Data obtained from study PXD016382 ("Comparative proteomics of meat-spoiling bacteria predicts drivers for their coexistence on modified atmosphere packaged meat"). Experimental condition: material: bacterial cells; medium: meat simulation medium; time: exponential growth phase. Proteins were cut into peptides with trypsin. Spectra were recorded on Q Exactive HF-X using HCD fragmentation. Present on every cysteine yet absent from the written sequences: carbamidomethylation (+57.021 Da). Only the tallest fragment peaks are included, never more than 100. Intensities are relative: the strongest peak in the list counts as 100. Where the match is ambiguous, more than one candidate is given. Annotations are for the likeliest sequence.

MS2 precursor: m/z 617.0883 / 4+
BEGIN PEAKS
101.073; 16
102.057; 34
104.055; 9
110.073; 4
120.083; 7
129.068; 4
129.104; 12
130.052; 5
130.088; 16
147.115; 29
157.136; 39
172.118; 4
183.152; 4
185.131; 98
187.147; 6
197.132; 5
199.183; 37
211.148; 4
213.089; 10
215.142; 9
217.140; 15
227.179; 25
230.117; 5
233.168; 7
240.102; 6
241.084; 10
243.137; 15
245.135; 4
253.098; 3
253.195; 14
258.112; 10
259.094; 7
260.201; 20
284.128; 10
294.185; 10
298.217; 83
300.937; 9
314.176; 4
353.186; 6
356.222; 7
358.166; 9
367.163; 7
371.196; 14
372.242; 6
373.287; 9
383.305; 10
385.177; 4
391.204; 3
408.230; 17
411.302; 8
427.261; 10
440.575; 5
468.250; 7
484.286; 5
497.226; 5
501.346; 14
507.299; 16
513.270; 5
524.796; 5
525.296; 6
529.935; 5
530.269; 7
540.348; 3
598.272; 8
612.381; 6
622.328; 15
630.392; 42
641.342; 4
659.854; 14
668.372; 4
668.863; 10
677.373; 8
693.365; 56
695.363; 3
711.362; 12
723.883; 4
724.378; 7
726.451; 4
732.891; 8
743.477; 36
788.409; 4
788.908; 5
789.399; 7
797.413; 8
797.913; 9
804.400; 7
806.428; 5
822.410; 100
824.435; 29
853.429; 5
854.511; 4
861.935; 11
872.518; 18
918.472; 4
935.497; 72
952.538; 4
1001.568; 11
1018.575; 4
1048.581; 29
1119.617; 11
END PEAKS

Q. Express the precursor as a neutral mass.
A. First m/z − 1.00728, then × 4: 2464.324 Da.

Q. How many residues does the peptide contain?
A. Residue count: 21.

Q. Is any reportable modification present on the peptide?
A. No reportable modification.

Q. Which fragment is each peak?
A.
m/z 147.115: y(1)
m/z 260.201: y(2)
m/z 373.287: y(3)
m/z 187.147: y(3)^2
m/z 501.346: y(4)
m/z 630.392: y(5)
m/z 743.477: y(6)
m/z 372.242: y(6)^2
m/z 872.518: y(7)
m/z 1001.568: y(8)
m/z 245.135: b(2)
m/z 497.226: b(4)
m/z 598.272: b(5)
m/z 711.362: b(6)
m/z 824.435: b(7)
m/z 952.538: b(8)
m/z 525.296: b(9)^2
m/z 668.863: b(12)^2
m/z 732.891: b(13)^2
m/z 797.413: b(14)^2
m/z 861.935: b(15)^2
m/z 918.472: b(16)^2
m/z 129.104: y(1)-18
m/z 130.088: y(1)-17
m/z 612.381: y(5)-18
m/z 726.451: y(6)-17
m/z 854.511: y(7)-18
m/z 806.428: b(7)-18
m/z 659.854: b(12)-18^2
m/z 723.883: b(13)-18^2
m/z 724.378: b(13)-17^2
m/z 788.409: b(14)-18^2
m/z 788.908: b(14)-17^2
m/z 853.429: b(15)-17^2
m/z 217.140: a(2)
m/z 284.128: int PDA
m/z 353.186: int IEQ-18
m/z 371.196: int IEQ
m/z 385.177: int PDAT
m/z 484.286: int IEQL
m/z 101.073: immonium Q
m/z 102.057: immonium E
m/z 104.055: immonium M
m/z 110.073: immonium H
m/z 797.913: b(14)^2+i

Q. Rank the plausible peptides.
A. MIDHTLLKPDATQEEIEQLIK
Confidence: 0.99
Another precursor seems to contribute: LALLEADVNFK (2+, m/z 616.86): b(2) 185.131, y(2) 294.185, b(3) 298.217, y(3) 408.230, b(4) 411.302, y(4) 507.299, b(5) 540.348, y(5) 622.328, y(6) 693.365, y(7) 822.410, y(8) 935.497, y(9) 1048.581, y(10) 1119.617